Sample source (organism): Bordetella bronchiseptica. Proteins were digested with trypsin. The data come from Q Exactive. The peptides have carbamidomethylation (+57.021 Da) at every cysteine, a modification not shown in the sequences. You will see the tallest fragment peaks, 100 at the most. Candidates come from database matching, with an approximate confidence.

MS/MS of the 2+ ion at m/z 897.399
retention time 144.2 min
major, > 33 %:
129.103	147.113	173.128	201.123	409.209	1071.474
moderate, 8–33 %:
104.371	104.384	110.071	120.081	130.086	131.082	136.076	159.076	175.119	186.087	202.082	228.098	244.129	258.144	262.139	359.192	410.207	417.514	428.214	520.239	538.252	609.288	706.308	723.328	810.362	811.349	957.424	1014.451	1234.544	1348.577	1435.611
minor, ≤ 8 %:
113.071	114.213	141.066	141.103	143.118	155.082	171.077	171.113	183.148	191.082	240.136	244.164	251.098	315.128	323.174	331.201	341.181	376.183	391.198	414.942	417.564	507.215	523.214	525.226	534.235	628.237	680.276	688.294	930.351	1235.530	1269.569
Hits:
* SLGTSNYGGFSNAEFDK - 99%
Order taken from the database: S1-L2
Fragment ions: 120.081: imm. F | 129.103: y1-H2O | 130.086: y1-NH3 | 131.082: int. GT-CO | 136.076: imm. Y | 141.066: int. GT-H2O | 143.118: int. LG-CO | 147.113: y1 | 159.076: int. GT | 171.113: int. LG | 173.128: a2 | 186.087: int. NA | 201.123: b2 | 202.082: int. SN | 240.136: b3-H2O | 244.129: y2-H2O | 258.144: b3 | 262.139: y2 | 315.128: int. NAE | 341.181: b4-H2O | 359.192: b4 | 391.198: y3-H2O | 409.209: y3 | 428.214: b5-H2O | 520.239: y4-H2O | 538.252: y4 | 609.288: y5 | 706.308: b7-NH3 | 723.328: b7 | 810.362: y7 | 957.424: y8 | 1014.451: y9 | 1071.474: b11 | 1234.544: y11 | 1348.577: y12 | 1435.611: y13